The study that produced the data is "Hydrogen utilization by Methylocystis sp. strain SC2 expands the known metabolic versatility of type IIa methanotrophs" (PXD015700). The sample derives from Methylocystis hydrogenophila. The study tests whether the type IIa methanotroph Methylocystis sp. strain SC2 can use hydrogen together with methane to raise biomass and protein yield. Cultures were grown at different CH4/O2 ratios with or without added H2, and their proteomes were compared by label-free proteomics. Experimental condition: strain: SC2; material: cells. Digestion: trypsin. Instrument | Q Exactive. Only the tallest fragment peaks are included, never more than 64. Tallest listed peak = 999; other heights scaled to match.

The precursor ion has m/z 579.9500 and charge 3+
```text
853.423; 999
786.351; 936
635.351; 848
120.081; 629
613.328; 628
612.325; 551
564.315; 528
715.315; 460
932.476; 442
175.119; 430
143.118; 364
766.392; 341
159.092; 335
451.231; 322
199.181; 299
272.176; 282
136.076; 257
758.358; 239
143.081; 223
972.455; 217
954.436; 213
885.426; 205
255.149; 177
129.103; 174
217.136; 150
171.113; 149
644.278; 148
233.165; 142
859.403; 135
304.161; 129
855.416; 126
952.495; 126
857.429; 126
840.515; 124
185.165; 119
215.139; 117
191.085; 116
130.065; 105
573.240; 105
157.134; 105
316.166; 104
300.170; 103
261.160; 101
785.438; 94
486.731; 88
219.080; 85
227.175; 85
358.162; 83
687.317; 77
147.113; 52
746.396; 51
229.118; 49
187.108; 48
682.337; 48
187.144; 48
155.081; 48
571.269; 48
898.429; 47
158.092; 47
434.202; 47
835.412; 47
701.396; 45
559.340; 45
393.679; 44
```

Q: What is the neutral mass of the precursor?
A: The calculation (m/z − 1.00728) × 3 returns 1736.828 Da.

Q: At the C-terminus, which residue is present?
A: That is arginine (R).

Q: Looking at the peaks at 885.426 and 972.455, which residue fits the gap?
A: That is a gap of 87.029, so it matches serine (S) (residue mass 87.032).

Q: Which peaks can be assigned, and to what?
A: {"y7": 853.423, "y5": 635.351, "imm. F": 120.081, "y4": 564.315, "y1": 175.119, "internal-VA-28": 143.118, "y6": 766.392, "imm. W": 159.092, "y3": 451.231, "internal-AA": 143.081, "b9": 972.455, "b9-18": 954.436, "b8": 885.426, "internal-VA": 171.113, "internal-LF-28": 233.165, "y2": 304.161, "a8": 857.429, "internal-SM-28": 191.085, "b4": 573.240, "internal-LF": 261.160, "b9^2+": 486.731, "internal-SM": 219.080, "y1-17": 158.092, "y3-17": 434.202, "y7-18": 835.412}

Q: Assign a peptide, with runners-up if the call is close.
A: WRDDVAAASMALFER
Conf.: 0.98
Other contenders: none close

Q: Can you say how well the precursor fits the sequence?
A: That is an error of -1.3 ppm, since the calculated m/z is 579.9508.

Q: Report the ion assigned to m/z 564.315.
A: At m/z 564.315 the ion is y4, which denotes the last 4 residues (LFER), charge 1+.

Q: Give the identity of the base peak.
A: m/z 853.423 is assigned as y7, that is, the last 7 residues (SMALFER), charge 1+.